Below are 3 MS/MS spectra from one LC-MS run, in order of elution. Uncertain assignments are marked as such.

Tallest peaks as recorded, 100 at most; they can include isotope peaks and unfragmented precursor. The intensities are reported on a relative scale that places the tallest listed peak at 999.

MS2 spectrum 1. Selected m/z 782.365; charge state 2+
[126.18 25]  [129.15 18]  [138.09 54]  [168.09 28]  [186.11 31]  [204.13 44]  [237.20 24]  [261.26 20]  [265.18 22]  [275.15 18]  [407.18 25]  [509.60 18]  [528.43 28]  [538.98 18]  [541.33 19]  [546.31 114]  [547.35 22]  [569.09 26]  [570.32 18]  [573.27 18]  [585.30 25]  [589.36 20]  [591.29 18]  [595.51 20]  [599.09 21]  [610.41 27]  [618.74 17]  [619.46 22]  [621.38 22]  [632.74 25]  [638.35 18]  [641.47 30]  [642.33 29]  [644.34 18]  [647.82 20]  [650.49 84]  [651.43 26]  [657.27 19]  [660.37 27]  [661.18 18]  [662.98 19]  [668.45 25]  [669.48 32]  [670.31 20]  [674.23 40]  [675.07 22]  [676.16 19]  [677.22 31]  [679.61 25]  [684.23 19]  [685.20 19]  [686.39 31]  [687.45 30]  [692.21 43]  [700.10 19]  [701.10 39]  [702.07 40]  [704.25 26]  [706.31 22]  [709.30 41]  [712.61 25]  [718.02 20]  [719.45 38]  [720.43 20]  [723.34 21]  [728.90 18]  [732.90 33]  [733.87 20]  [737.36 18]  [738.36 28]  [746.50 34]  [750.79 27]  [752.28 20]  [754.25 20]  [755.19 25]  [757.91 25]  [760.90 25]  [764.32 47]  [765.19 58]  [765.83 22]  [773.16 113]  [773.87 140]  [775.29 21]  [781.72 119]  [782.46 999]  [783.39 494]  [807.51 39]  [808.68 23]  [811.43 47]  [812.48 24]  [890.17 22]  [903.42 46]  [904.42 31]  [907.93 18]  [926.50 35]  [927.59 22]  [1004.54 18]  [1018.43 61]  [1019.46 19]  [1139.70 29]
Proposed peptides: {"YTC[Carbamidomethyl]NVDHKPSNTK": "99%"}
Chemical formula: C65H102N20O23S
Monoisotopic mass: 1562.7147 Da
Matched intensity: 15%
Stretches of unproven order: Y1-T2, N4-V5, H7-K8, P9-K13
Matched peaks: 546.31 (y5) | 773.16 (precursor-H2O²⁺) | 650.49 (y11²⁺) | 1018.43 (b8) | 811.43 (y7) | 926.50 (y8) | 1139.70 (y10) | 407.18 (b3-H2O) | 812.48 (y7+i) | 237.20 (a2) | 927.59 (y8+i) | 547.35 (y5+i) | 265.18 (b2) | 1019.46 (b8+i) | 638.35 (b5)

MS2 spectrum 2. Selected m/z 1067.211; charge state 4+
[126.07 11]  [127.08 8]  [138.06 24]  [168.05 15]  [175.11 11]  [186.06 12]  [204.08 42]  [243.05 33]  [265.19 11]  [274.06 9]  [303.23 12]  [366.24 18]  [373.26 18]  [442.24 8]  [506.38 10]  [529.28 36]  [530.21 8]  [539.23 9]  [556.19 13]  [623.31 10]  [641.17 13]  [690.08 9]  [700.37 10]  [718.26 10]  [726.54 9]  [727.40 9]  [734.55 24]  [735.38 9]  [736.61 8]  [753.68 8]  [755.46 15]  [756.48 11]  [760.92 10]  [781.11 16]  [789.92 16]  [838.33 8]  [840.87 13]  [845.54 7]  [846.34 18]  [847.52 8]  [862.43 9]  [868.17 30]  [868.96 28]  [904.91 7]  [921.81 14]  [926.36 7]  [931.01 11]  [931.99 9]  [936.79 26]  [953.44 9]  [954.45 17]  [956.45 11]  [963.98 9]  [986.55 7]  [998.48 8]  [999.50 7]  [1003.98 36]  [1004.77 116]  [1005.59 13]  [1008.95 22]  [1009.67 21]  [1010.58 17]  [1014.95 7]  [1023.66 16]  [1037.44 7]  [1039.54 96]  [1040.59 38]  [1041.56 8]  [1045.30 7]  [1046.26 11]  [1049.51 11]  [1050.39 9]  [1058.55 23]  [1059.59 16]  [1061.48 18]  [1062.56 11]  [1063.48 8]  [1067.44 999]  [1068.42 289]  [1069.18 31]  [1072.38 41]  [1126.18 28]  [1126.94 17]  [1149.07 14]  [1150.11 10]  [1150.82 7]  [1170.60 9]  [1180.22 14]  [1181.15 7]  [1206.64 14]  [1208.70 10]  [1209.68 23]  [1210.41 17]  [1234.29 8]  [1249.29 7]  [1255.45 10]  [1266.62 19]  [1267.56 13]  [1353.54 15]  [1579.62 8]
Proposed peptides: {"FSPATHPSEGLEENYC[Carbamidomethyl]RNPDN[Deamidated]DPQGPWC[Carbamidomethyl]YTTDPEKR": "30%", "FSPATHPSEGLEENYC[Carbamidomethyl]RNPDNDPQ[Deamidated]GPWC[Carbamidomethyl]YTTDPEKR": "15%", "FSPATHPSEGLEEN[Deamidated]YC[Carbamidomethyl]RNPDNDPQGPWC[Carbamidomethyl]YTTDPEKR": "15%", "FSPATHPSEGLEENYC[Carbamidomethyl]RN[Deamidated]PDNDPQGPWC[Carbamidomethyl]YTTDPEKR": "15%"}
Too few site-determining ions to place the modification firmly.
Matched peaks under the best match: 529.28 (y4) | 868.17 (y14²⁺) | 1009.67 (y8) | 1266.62 (b22²⁺) | 373.26 (y6²⁺) | 846.34 (y7) | 954.45 (b9) | 755.46 (y12²⁺) | 641.17 (b6) | 303.23 (y2) | 265.19 (y4²⁺) | 175.11 (y1) | 506.38 (b10²⁺) | 623.31 (b6-H2O) | 847.52 (y7+i) | 530.21 (y4+i) | 1045.30 (b18²⁺) | 926.36 (a9)

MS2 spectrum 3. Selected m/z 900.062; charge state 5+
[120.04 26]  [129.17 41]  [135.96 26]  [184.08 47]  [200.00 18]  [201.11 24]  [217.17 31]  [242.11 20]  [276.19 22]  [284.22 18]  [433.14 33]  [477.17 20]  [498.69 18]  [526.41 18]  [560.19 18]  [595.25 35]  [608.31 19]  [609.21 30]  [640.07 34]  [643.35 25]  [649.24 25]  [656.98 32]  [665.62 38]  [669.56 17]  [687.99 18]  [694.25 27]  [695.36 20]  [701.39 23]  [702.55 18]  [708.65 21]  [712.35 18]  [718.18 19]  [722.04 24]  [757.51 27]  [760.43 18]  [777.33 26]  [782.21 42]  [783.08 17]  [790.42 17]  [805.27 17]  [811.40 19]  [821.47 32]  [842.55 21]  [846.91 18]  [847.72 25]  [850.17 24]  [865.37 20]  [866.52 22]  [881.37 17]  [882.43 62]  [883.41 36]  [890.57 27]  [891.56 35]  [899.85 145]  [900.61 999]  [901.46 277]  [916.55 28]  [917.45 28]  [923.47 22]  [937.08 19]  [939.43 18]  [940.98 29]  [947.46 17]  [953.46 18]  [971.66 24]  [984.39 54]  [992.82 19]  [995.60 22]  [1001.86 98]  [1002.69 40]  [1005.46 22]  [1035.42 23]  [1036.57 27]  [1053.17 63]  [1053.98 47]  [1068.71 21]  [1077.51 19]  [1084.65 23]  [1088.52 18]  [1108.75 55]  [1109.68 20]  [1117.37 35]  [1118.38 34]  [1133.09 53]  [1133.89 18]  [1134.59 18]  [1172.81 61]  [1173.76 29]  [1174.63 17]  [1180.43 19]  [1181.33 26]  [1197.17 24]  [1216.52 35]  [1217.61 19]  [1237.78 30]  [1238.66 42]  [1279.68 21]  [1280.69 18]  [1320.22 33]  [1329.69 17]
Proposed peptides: {"DLGEENFKALVLIAFAQYLQQCPFEDHVKLVNEVTEFAK": "99%"}
Chemical formula: C207H315N49O61S
Monoisotopic mass: 4495.2774 Da
Matched intensity: 13%
Species: Homo sapiens
Stretches of unproven order: D1-F7, K8-V11, A14-A16, Q17-Y18, C22-L30, V31-E33, T35-K39
Matched peaks: 1053.17 (y18²⁺) | 1133.09 (b20²⁺) | 665.62 (b12²⁺) | 595.25 (y5) | 1216.52 (b11) | 1237.78 (y21²⁺) | 1036.57 (y9) | 694.25 (y6) | 120.04 (F immonium) | 135.96 (Y immonium) | 722.04 (b13²⁺) | 866.52 (b16²⁺) | 1068.71 (b19²⁺) | 477.17 (y4-NH3) | 1217.61 (b11+i) | 200.00 (y2-H2O) | 1329.69 (b12) | 805.27 (b7)

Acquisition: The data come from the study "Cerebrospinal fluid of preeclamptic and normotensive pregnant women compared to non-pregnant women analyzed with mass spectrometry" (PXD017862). Species sampled: Homo sapiens. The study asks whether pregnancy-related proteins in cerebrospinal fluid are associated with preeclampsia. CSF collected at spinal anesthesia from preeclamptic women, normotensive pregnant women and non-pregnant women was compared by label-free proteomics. Recorded for this sample: material: cerebrospinal fluid; clinical group: non-pregnant. Peptides were produced with trypsin as the protease. Recorded with HCD fragmentation (instrument: Orbitrap Fusion Lumos). Expect fragment mass errors of up to 0.5 m/z.